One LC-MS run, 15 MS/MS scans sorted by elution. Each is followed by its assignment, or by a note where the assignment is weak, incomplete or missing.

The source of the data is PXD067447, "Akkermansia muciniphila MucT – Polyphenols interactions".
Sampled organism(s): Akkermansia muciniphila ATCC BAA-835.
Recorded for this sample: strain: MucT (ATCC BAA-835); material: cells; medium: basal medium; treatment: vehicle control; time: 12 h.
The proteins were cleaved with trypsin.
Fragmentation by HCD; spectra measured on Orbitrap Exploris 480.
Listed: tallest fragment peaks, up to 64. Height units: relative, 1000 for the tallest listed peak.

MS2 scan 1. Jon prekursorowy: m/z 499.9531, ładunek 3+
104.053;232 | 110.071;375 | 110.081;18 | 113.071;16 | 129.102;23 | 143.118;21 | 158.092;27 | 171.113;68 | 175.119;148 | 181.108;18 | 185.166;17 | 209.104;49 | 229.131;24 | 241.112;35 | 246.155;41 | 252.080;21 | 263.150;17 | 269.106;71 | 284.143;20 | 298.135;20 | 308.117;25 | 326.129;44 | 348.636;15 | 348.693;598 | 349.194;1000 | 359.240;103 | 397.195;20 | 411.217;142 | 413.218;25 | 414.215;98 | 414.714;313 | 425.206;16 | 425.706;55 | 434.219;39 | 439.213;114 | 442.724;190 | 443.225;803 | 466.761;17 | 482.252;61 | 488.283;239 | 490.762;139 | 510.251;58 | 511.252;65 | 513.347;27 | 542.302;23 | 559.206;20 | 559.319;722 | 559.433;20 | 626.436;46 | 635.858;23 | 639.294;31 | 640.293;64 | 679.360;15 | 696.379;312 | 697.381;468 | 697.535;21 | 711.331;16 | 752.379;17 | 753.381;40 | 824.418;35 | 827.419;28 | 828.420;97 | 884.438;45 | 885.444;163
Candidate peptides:
1. LNSTGANDVIIRPK | 60%
Annotation:
  129.10 y1-H2O
  298.14 b3-NH3
  513.35 y4
  626.44 y5
  635.86 y12++
  640.29 b7-H2O

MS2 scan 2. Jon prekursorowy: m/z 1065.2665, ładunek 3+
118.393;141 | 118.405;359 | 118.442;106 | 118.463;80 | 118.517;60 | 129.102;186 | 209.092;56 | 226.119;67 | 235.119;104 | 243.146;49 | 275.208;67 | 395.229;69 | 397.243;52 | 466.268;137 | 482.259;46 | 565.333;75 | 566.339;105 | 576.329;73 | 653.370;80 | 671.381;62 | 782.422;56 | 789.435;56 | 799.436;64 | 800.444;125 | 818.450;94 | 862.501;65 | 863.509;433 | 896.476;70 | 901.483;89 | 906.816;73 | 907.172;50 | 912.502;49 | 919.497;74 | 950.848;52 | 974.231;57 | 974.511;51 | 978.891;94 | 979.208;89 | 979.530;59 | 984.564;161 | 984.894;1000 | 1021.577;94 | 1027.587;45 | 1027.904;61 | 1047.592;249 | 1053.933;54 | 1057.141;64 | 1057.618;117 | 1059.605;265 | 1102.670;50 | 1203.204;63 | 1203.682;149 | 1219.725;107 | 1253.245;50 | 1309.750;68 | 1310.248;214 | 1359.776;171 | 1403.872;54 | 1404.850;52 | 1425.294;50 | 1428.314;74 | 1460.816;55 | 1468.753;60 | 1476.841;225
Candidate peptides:
1. NKPHVNVGTIGHVDHGKTSLTAAITSVLAKK | 60%
Annotation:
  129.10 y1-H2O
  226.12 b2-NH3
  243.15 b2
  275.21 y2
  395.23 b7++
  576.33 b5
  789.44 b7
  863.51 y17++
  912.50 y18-NH3++
  1059.61 prec-NH3+++
  1102.67 y11
  1309.75 y26++
  1403.87 y14
  1468.75 b14

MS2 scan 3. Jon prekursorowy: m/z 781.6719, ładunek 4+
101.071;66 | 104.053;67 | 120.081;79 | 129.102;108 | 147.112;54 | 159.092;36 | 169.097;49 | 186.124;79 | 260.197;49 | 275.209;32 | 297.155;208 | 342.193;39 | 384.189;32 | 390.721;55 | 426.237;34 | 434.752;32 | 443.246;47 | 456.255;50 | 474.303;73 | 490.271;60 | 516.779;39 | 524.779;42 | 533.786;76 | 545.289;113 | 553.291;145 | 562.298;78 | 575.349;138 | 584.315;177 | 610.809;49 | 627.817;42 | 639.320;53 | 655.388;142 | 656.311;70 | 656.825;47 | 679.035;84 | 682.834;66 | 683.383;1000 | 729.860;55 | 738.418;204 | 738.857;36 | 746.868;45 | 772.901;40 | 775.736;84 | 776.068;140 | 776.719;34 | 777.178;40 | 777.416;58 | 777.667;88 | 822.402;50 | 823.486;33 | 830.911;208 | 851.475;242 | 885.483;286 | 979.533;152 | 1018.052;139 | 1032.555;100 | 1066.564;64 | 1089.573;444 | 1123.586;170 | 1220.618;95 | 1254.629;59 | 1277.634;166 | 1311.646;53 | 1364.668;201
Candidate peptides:
1. QKGYEALWLPGTDHAGIATQVRVEKDLK | 60%
Annotation:
  101.07 a1
  120.08 b2-H2O++
  129.10 y1-H2O
  147.11 y1
  159.09 Imm-W
  260.20 y2
  297.16 b3-NH3
  545.29 b9++
  679.04 y19+++
  777.42 prec-NH3++++
  777.67 prec-NH3++++ iso1
  1018.05 y19++
  1089.57 b9
Probable second peptide in the scan: LRADQVPAQSGMGFFYTGAAKK (3+), giving y2 275.21, b4 456.26, y5 474.30, y6 575.35, b5 584.32, b6 683.38, y7 738.42, b8 851.48, y8 885.48, b9 979.53, y9 1032.56, b10 1066.56, b11 1123.59, y11 1220.62, b12 1254.63, y12 1277.63, b13 1311.65, y13 1364.67

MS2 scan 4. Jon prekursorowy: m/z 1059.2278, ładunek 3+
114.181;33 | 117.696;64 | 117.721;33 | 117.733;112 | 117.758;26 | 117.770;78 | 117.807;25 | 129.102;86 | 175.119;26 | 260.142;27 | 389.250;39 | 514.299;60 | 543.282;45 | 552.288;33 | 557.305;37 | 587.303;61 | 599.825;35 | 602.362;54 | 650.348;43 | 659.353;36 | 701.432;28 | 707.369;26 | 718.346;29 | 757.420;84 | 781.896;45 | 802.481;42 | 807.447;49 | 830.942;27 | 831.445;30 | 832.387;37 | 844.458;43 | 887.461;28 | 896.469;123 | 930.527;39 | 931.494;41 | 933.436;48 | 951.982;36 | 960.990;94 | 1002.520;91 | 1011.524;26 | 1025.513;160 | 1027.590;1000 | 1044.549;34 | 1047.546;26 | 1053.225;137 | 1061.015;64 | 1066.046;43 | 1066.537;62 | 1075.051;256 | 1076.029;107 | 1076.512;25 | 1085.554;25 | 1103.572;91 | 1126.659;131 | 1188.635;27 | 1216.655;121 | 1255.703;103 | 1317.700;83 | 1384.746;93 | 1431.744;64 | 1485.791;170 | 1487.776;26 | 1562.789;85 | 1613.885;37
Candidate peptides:
1. SLRAETVSSATLTNMKTEEVPQTVNVITR | 99%
Share of listed intensity explained: 78%
Annotation:
  175.12 y1
  260.14 int(MK)
  389.25 y3
  514.30 y9++
  543.28 b11-H2O++
  552.29 b11++
  557.31 b5
  599.83 b12-H2O++
  602.36 y5
  650.35 b13-H2O++
  659.35 b13++
  701.43 y6
  707.37 b14-H2O++
  757.42 b7
  781.90 b15++
  802.48 y7
  807.45 y14++
  844.46 b8
  887.46 b17-H2O++
  896.47 b17++
  931.49 b9
  951.98 b18-H2O++
  960.99 b18++
  1002.52 b10
  1025.51 b19++
  1027.59 y9
  1053.23 prec-H2O+++
  1066.05 b20-H2O++
  1066.54 b20-NH3++
  1075.05 b20++
  1085.55 b11-H2O
  1103.57 b11
  1126.66 y10
  1216.66 b12
  1255.70 y11
  1317.70 b13
  1384.75 y12
  1431.74 b14
  1485.79 y13
  1562.79 b15
  1613.89 y14

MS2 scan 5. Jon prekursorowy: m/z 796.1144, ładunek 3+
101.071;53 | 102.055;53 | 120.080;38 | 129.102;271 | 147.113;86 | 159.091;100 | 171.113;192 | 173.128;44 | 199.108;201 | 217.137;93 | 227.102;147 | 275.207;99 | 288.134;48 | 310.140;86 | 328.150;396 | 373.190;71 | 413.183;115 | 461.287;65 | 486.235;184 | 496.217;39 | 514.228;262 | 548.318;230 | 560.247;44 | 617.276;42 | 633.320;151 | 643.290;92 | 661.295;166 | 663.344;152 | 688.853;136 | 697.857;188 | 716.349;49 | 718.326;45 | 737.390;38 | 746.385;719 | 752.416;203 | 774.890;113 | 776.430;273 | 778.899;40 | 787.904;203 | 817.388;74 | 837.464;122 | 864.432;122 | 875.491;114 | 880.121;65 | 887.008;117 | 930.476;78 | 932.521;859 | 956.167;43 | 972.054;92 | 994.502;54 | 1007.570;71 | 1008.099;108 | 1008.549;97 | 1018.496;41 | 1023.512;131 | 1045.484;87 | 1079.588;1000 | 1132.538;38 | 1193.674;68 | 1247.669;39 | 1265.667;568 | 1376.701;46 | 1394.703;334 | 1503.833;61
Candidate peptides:
1. MLQAGIVGLPNVGKSTLFNAVTR | 90%
Share of listed intensity explained: 11%
Annotation:
  101.07 Imm-Q
  120.08 Imm-F
  217.14 a2
  373.19 b3
  752.42 y14++
  837.46 y16++
  887.01 y17++
  972.05 y19++
  1007.57 y20++
  1008.55 y9
  1193.67 b12
  1503.83 y14

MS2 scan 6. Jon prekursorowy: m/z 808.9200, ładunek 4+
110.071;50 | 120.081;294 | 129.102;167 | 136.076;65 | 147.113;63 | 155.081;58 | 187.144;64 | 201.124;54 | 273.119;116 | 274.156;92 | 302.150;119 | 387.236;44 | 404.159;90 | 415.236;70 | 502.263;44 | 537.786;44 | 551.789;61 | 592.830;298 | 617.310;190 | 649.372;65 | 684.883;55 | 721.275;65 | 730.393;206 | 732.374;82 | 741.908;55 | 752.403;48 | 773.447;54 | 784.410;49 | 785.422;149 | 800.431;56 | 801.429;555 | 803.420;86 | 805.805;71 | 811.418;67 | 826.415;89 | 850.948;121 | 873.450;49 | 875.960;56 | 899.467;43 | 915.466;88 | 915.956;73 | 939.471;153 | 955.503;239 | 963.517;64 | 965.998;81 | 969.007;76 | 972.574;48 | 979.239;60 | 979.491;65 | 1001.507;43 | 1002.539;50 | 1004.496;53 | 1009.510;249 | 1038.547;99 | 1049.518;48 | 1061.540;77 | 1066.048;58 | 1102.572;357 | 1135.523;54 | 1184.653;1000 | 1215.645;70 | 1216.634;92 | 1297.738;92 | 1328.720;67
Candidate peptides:
1. KVTCNAIAPGFISTEMSNAIPDNLKEEIVK | 99%
Share of listed intensity explained: 72%
Annotation:
  120.08 Imm-F
  129.10 y1-H2O
  147.11 y1
  155.08 int(PG)
  201.12 int(VT)
  273.12 int(SNA)
  302.15 int(PGF)
  404.16 int(MSNA)
  415.24 int(PGFI)
  502.26 int(PGFIS)
  551.79 b11++
  592.83 y10++
  617.31 b6
  649.37 y11++
  730.39 b7
  741.91 y13++
  784.41 b8-NH3
  785.42 y14++
  801.43 b8
  811.42 y22+++
  850.95 y15++
  915.47 y16++
  955.50 b10
  966.00 y17++
  972.57 y8
  1009.51 y18++
  1066.05 y19++
  1102.57 b11
  1184.65 y10
  1215.65 b12
  1216.63 y22++
  1297.74 y11

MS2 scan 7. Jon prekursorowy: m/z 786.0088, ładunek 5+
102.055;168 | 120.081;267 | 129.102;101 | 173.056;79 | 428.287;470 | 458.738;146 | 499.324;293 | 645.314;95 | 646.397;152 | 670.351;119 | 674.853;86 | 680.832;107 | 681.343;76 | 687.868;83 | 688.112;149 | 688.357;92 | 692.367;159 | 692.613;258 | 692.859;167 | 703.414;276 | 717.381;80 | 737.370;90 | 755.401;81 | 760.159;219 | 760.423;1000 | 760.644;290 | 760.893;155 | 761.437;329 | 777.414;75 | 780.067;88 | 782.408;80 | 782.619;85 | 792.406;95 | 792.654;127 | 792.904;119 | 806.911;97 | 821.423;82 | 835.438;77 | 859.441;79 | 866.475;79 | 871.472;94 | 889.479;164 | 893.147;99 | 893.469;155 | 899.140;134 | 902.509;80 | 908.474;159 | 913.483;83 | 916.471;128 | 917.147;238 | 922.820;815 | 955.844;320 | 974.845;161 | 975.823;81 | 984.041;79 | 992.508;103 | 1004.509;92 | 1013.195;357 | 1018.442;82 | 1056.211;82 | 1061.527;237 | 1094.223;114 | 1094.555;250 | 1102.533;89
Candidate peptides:
1. ESLRYGAEVFHALKDVLHDRGLSTAVGDEGGFAPALK | 90%
Share of listed intensity explained: 59%
Annotation:
  102.06 a1
  120.08 Imm-F
  129.10 y1-H2O
  173.06 int(GD)
  428.29 y4
  499.32 y5
  645.31 b11++
  646.40 y6
  680.83 b12++
  703.41 y7
  737.37 b13++
  760.42 y8
  782.41 prec-H2O^5
  782.62 prec-NH3^5
  792.41 b14-H2O++
  792.90 b14-NH3++
  871.47 y9-H2O
  889.48 y9
  899.14 b24+++
  908.47 b16++
  922.82 b25+++
  955.84 b26+++
  974.85 b27+++
  1004.51 y10
  1013.20 b28+++
  1056.21 b29+++
  1061.53 y11
  1094.22 b31+++
  1094.56 b31+++ iso1

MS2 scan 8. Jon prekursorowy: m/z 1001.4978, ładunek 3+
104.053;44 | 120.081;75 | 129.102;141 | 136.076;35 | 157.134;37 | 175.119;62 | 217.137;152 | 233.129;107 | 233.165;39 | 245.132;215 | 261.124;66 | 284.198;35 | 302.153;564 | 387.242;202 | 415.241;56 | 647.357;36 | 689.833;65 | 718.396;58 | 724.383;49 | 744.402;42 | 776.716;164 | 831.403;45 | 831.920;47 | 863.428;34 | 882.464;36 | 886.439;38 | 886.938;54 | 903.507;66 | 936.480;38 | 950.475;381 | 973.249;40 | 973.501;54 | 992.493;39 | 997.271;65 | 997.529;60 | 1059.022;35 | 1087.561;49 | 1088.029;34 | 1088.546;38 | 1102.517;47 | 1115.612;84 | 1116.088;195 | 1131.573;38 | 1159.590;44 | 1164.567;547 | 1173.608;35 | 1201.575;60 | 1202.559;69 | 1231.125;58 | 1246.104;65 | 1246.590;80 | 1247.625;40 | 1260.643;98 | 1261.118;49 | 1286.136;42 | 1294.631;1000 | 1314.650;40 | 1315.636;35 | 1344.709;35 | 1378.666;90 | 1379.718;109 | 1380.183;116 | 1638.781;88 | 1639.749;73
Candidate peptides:
1. MLGLPYPGGPEIDRLAAEGDPEAFSFPR | 90%
Share of listed intensity explained: 58%
Annotation:
  104.05 Imm-M
  120.08 Imm-F
  136.08 Imm-Y
  175.12 y1
  217.14 a2
  233.13 int(PY-CO)
  245.13 b2
  261.12 int(PY)
  284.20 int(LGL)
  302.15 b3
  387.24 a4
  415.24 b4
  724.38 y6
  831.92 y15++
  886.44 b9
  950.48 y8
  1059.02 y19++
  1164.57 y22++
  1246.10 y23++
  1286.14 y24-NH3++
  1294.63 y24++

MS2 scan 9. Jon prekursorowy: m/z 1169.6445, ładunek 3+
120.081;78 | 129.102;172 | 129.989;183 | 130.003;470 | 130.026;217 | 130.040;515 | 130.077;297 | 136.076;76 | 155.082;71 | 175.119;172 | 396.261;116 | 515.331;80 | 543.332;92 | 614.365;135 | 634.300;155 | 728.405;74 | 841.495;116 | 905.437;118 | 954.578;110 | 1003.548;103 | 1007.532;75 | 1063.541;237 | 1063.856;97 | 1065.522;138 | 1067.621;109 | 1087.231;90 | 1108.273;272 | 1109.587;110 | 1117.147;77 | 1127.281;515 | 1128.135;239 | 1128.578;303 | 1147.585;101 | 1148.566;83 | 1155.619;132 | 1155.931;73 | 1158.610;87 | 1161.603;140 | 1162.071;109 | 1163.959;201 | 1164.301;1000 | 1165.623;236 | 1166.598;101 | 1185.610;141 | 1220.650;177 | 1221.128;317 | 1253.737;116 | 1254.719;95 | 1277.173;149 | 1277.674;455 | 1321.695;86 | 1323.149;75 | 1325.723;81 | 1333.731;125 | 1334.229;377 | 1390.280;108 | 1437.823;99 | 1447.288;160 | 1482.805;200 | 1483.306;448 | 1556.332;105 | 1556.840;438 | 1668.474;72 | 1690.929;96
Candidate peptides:
1. KGPIFANLILADEINRAPAKVQSALLEAMQER | 90%
Share of listed intensity explained: 32%
Annotation:
  120.08 Imm-F
  175.12 y1
  396.26 b4
  543.33 b5
  614.37 b6
  634.30 y5
  728.41 b7
  841.50 b8
  954.58 b9
  1147.59 y10
  1163.96 prec-NH3+++
  1220.65 y22++
  1253.74 b12
  1277.17 y23++
  1333.73 y24++
  1334.23 y24++ iso1
  1390.28 y25++
  1447.29 y26++
  1482.81 y27++
  1483.31 y27++ iso1
  1556.33 y28++
  1556.84 y14-NH3

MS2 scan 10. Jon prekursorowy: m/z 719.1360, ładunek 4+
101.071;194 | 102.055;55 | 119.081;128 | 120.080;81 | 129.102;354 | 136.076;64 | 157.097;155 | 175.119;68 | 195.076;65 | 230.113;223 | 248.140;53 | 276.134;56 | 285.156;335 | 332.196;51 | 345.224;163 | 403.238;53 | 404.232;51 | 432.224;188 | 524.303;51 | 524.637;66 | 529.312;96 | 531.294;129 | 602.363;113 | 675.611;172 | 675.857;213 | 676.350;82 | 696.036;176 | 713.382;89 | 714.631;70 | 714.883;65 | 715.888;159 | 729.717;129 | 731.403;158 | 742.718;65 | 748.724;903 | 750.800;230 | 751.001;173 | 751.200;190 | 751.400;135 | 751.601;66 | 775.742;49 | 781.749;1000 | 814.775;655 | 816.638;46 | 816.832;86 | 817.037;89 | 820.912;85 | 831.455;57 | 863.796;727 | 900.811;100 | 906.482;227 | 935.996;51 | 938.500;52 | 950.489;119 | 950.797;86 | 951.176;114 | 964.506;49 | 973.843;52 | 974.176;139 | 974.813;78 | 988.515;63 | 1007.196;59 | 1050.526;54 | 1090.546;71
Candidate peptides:
1. GVQFVVGTPGRVMDLMESGALRLDGLR | 90%
Share of listed intensity explained: 61%
Annotation:
  101.07 Imm-Q
  102.06 Imm-E
  120.08 Imm-F
  129.10 a2
  157.10 b2
  175.12 y1
  248.14 int(QF-CO)
  276.13 int(QF)
  285.16 b3
  345.22 y3
  404.23 a4
  432.22 b4
  529.31 y10++
  531.29 b5
  696.04 y19+++
  714.63 prec-H2O++++
  714.88 prec-NH3++++
  715.89 y13++
  729.72 y20+++
  748.72 y21+++
  781.75 y22+++
  814.78 y23+++
  863.80 y24+++
  906.48 y25+++

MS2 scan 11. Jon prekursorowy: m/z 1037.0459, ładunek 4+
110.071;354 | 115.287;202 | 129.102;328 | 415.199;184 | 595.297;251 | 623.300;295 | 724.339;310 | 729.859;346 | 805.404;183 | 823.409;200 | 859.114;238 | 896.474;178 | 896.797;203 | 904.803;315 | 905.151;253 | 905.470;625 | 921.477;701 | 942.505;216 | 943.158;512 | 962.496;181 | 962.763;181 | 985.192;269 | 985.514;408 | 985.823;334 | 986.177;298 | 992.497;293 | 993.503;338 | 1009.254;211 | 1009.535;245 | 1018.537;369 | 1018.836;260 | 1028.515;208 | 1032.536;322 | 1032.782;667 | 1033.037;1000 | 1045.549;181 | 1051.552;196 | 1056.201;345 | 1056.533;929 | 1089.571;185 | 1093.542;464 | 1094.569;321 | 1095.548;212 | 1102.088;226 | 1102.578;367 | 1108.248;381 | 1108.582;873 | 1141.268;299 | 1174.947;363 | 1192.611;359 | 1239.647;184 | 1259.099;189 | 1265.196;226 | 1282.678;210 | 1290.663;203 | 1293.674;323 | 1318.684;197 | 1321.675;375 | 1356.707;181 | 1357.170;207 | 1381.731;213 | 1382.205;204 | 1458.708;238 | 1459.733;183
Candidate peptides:
1. IWDAHTVGILPDGRTQMFIATHLLHEVTSPQAFGMVR | 90%
Share of listed intensity explained: 52%
Annotation:
  110.07 Imm-H
  415.20 b3
  595.30 a5
  623.30 b5
  724.34 b6
  729.86 y13++
  805.40 b7-H2O
  823.41 b7
  896.47 b24+++
  905.47 y8
  943.16 y25+++
  985.19 b26+++
  992.50 y9
  993.50 b9
  1032.54 prec-H2O++++
  1032.78 prec-NH3++++
  1033.04 prec-NH3++++ iso1
  1045.55 y19-NH3++
  1051.55 y28+++
  1093.54 y10
  1108.25 y30+++
  1108.58 y30+++ iso1
  1141.27 y31+++
  1174.95 y32+++
  1192.61 y11
  1282.68 y35+++
  1318.68 b12
  1321.68 y12
  1458.71 y13

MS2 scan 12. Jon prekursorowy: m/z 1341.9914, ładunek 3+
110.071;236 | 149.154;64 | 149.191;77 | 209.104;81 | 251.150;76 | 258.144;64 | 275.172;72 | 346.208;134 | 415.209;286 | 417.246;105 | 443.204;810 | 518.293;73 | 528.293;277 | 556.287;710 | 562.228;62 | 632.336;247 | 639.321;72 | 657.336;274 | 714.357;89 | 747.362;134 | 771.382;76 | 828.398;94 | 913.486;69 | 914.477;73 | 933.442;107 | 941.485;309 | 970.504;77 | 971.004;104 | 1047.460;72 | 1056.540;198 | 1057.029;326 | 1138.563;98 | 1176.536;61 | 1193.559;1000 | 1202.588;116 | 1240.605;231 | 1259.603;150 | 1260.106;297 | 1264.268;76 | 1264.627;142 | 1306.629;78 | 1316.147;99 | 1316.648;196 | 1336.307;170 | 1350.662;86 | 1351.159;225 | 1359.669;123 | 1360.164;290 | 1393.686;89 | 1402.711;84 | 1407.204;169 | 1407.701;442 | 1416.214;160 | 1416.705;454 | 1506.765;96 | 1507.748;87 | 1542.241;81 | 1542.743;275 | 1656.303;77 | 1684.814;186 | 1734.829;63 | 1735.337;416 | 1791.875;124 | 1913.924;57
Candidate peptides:
1. AYAHITGGGLPENLERFLGDYGADLSIPYWDNTAAQK | 99%
Share of listed intensity explained: 78%
Annotation:
  110.07 Imm-H
  209.10 int(AH)
  251.15 int(HI)
  258.14 y2-NH3
  275.17 y2
  346.21 y3
  415.21 a4
  417.25 y4
  443.20 b4
  518.29 y5
  528.29 a5
  556.29 b5
  562.23 int(PYWD)
  632.34 y6
  639.32 b6-H2O
  657.34 b6
  714.36 b7
  747.36 y7
  771.38 b8
  828.40 b9
  913.49 a10
  933.44 y8
  941.49 b10
  970.50 b18++
  971.00 b18++ iso1
  1176.54 y10-NH3
  1193.56 y10
  1259.60 b24++
  1260.11 b24++ iso1
  1316.15 b25++
  1316.65 b25++ iso1
  1336.31 prec-NH3+++
  1350.66 b26-H2O++
  1351.16 b26-NH3++
  1359.67 b26++
  1360.16 b26++ iso1
  1393.69 y12
  1407.20 b27-H2O++
  1407.70 b27-NH3++
  1416.21 b27++
  1416.71 b27++ iso1
  1506.77 y13
  1542.24 y27++
  1542.74 y27++ iso1
  1734.83 y32++

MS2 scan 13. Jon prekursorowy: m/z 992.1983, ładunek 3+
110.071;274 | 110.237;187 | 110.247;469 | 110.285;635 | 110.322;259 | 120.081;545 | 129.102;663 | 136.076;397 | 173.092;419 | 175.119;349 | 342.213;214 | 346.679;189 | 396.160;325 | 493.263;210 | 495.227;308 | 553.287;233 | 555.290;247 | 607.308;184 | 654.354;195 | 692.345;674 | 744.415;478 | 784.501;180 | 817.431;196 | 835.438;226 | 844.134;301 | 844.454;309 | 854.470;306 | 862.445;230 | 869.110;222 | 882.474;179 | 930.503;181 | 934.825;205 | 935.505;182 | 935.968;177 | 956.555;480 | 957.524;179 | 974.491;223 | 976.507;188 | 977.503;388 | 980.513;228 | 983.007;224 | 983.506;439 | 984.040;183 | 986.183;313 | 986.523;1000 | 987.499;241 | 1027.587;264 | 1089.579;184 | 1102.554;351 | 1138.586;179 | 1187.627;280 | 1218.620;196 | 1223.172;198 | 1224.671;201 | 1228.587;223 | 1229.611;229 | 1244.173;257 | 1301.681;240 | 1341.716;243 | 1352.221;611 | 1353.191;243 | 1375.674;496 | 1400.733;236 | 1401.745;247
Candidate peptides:
1. TAVTDIEMFRKLLDEGQAGDNVGLLLR | 90%
Share of listed intensity explained: 34%
Annotation:
  120.08 Imm-F
  173.09 b2
  175.12 y1
  784.50 y7
  817.43 b14++
  934.83 y25+++
  956.56 y9
  974.49 b17++
  984.04 y18++
  986.18 prec-H2O+++
  986.52 prec-NH3+++
  1027.59 y10
  1187.63 y21++
  1244.17 y22++
  1301.68 y23++
  1341.72 y13
  1352.22 y24++
  1400.73 b26++
  1401.75 y25++

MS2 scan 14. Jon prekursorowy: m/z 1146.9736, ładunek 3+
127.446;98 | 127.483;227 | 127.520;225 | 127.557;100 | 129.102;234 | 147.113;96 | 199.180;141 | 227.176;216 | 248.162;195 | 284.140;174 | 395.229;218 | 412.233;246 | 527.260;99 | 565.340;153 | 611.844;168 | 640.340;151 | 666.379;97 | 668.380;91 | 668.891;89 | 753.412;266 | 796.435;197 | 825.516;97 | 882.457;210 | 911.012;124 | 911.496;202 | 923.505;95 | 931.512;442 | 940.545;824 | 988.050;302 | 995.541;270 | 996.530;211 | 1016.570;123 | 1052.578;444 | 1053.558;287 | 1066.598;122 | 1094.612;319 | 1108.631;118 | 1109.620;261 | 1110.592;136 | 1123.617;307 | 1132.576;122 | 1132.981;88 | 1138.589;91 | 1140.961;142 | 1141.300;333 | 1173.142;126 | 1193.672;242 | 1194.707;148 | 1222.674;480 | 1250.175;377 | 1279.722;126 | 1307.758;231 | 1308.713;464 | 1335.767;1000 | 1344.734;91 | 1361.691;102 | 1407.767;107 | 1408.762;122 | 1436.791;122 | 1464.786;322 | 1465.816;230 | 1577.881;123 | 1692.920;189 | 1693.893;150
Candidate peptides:
1. ILITVERDPANLPWKDLGVDVVLESTGLFTK | 99%
Share of listed intensity explained: 73%
Annotation:
  129.10 y1-H2O
  147.11 y1
  199.18 a2
  227.18 b2
  248.16 y2
  284.14 int(PW)
  395.23 y3
  412.23 int(PWK)
  527.26 int(PWKD)
  565.34 y5
  611.84 b11++
  666.38 y6
  668.38 b12++
  753.41 y7
  825.52 b7
  882.46 y8
  911.01 y17++
  923.51 b8-NH3
  931.51 b16++
  940.55 b8
  988.05 b17++
  995.54 y9
  1016.57 b18++
  1052.58 y19++
  1094.61 y10
  1108.63 b10
  1123.62 b20++
  1140.96 prec-H2O+++
  1141.30 prec-NH3+++
  1173.14 b21++
  1193.67 y11
  1222.67 b11
  1250.18 y23++
  1308.71 y12
  1335.77 b12
  1407.77 y13
  1408.76 y13 iso1
  1464.79 y14
  1577.88 y15
  1692.92 y16

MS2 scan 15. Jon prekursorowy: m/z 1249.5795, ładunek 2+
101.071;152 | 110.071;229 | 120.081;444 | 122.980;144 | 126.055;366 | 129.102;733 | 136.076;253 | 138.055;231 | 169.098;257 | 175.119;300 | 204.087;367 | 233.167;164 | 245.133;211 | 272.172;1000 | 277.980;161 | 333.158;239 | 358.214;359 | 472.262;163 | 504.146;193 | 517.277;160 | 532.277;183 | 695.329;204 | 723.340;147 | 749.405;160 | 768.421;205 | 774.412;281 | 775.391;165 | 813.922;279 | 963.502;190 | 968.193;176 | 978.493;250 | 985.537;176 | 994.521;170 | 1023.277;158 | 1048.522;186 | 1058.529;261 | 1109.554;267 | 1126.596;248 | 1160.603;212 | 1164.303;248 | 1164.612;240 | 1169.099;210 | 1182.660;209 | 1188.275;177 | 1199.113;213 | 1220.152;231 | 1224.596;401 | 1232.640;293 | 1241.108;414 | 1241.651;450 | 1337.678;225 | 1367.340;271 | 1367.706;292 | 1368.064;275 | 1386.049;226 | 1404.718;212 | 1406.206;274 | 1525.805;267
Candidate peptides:
1. MLILDEADEMLDMGFLEDIER | 90%
Share of listed intensity explained: 13%
Annotation:
  120.08 Imm-F
  175.12 y1
  245.13 b2
  358.21 b3
  532.28 y4
  774.41 y6
  978.49 y8